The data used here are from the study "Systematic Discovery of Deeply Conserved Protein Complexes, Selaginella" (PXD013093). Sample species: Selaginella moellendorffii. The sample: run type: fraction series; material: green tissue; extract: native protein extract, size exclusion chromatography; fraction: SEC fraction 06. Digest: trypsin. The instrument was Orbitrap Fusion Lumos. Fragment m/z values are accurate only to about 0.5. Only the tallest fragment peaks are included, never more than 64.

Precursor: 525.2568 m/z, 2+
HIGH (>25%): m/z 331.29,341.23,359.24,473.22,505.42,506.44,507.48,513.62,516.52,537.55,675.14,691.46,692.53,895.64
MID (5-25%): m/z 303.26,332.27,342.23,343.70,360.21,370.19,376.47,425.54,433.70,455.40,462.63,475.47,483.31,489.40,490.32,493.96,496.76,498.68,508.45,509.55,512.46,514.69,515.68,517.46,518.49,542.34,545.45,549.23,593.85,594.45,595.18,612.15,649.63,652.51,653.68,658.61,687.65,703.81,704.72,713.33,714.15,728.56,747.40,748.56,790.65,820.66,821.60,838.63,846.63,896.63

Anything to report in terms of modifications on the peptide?
Nope.

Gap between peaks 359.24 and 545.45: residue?
Measured gap 186.21 versus residue mass 186.08: a match to tryptophan (W).

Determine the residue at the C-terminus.
Lysine [K].

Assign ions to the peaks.
y3 (303.26) | a4 (331.29) | b4-H2O (341.23) | b4 (359.24) | y5 (505.42) | precursor-H2O++ (516.52) | b5 (545.45) | y6 (691.46) | y6 isotope (692.53) | b7 (747.40) | b7 isotope (748.56) | y7 (838.63) | b8 (846.63) | y8 (895.64) | y8 isotope (896.63)

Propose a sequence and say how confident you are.
GPGFWSDVGK - 0.99

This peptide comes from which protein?
Uncharacterized protein (SELMODRAFT_267998, D8RZR8), residues 6 to 15; number of other genes with the same peptide: 1.

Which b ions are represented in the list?
b4, b5, b7 and b8.

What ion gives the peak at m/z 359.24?
m/z 359.24 is identified as b4, representing the first 4 residues (GPGF), charge 1+.

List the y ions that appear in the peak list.
y3, y5, y6, y7 and y8.